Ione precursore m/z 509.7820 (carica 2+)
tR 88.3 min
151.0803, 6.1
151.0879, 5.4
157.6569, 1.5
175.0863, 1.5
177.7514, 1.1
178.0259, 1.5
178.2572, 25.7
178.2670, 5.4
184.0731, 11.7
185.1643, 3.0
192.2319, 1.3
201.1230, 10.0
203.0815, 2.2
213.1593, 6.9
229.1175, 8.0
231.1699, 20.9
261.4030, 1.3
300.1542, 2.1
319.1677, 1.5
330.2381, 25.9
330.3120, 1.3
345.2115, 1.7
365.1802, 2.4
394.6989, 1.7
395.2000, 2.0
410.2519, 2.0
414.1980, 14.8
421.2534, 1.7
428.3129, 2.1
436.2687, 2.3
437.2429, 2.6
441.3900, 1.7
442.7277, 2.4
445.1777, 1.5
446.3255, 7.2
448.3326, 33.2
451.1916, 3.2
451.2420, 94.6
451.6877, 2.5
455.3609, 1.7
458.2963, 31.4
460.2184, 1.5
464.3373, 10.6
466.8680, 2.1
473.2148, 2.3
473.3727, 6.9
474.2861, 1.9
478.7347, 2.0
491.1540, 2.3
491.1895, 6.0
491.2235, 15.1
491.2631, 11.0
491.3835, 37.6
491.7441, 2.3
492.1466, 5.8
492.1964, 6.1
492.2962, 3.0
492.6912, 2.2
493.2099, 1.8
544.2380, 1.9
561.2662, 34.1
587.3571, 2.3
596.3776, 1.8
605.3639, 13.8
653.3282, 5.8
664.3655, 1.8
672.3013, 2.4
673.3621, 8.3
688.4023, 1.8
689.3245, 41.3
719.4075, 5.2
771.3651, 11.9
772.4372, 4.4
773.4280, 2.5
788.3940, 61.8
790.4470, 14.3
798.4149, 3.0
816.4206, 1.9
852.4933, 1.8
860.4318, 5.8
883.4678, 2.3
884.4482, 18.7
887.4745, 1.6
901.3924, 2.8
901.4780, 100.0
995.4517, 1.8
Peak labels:
ion	m/z
y2 +LV	231.17
y3 +V	330.24
y4 +Q	458.30
y5 +F	605.36
y6 +N	719.41
y7 +A	790.45
b2 +DI	229.12
b3 +A	300.15
b4 +N	414.20
b5 +F	561.27
b6 +Q	689.32
b7 +V	788.39
b8 +L	901.48
y2-H2O	213.16
b5-NH3	544.24
b6-NH3	672.30
b7-NH3	771.37
b8-H2O	883.47
b8-NH3	884.45
a2	201.12
Potential peptides:
- DIANFQVLV (confidence 99%)
PTMs: none; Elemental formula: C47H75N11O14; Mass error: -0.0 ppm; Share of listed intensity explained: 51%; Cleavages seen: 7 of 8; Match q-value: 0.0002; From protein: Solute carrier family 15 member 3 (SLC15A3, Q8IY34); Taxon: Homo sapiens; Observed mass: 1017.549 Da; Order not fixed by the main ion series: D1-I2

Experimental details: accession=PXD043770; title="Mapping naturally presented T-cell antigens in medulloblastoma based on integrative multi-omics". Biological source: Homo sapiens. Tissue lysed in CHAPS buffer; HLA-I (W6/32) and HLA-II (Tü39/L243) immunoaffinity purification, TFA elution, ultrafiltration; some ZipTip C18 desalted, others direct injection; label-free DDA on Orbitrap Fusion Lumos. The peptides were analyzed without enzymatic digestion. Fragmentation: CID; instrument: Orbitrap Fusion Lumos.